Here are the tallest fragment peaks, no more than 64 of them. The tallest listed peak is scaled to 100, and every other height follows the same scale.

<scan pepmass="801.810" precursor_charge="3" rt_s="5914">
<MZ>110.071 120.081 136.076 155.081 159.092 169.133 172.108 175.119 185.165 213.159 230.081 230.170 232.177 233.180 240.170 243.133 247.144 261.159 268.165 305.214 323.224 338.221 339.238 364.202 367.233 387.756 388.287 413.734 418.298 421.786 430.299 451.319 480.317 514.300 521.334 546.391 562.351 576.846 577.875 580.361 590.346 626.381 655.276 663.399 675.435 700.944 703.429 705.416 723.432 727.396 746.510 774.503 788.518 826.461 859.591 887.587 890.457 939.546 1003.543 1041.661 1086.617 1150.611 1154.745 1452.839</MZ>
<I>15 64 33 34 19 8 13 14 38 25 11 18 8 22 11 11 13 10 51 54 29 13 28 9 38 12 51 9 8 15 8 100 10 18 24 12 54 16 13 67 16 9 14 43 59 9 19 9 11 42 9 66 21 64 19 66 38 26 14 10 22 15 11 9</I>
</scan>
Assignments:
- 451.319: y1 +K[TMTpro]
- 580.361: y2 +E
- 727.396: y3 +M[Oxidation]
- 364.202: y3²⁺
- 890.457: y4 +Y
- 1003.543: y5 +L
- 1150.611: y6 +F
- 213.159: b2 +VL
- 774.503: b4 +EK[TMTpro]
- 387.756: b4²⁺
- 887.587: b5 +L
- 1041.661: b7 +PG
- 521.334: b7²⁺
- 1154.745: b8 +L
- 577.875: b8²⁺
- 700.944: b10²⁺ +VF
- 562.351: y2-H2O
- 663.399: y3-CH4SO
- 826.461: y4-CH4SO
- 939.546: y5-CH4SO
- 1086.617: y6-CH4SO
- 1452.839: y10-CH4SO
- 185.165: a2
- 746.510: a4
- 859.591: a5
- 155.081: int(PG)
- 243.133: int(LE)
- 247.144: int(VF)
- 261.159: int(FL)
- 268.165: int(LPG)
- 367.233: int(PGLV)
- 514.300: int(PGLVF)
- 546.391: int(K[TMTpro]L)
- 675.435: int(LEK[TMTpro])
- 788.518: int(LEK[TMTpro]L)
- 120.081: F immonium
- 136.076: Y immonium
- 305.214: cleaved tag
Proposed peptide: VLEK[TMTpro]LPGLVFLYM[Oxidation]EK[TMTpro], confident
Modifications: a TMTpro tag on K4, oxidation on M13 and a TMTpro tag on K15
Formula: C102[13C]14H189N19[15N]4O28S
Monoisotopic mass: 2402.4144 Da
Share of listed intensity explained: 75%
Observed mass: 2402.408 Da
Order taken from the database: V1-L2, E3-K4, P6-G7

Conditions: The analysed material came from Homo sapiens. The proteins underwent trypsin digestion. The instrument in this experiment was Orbitrap Exploris 480; ions were fragmented by HCD.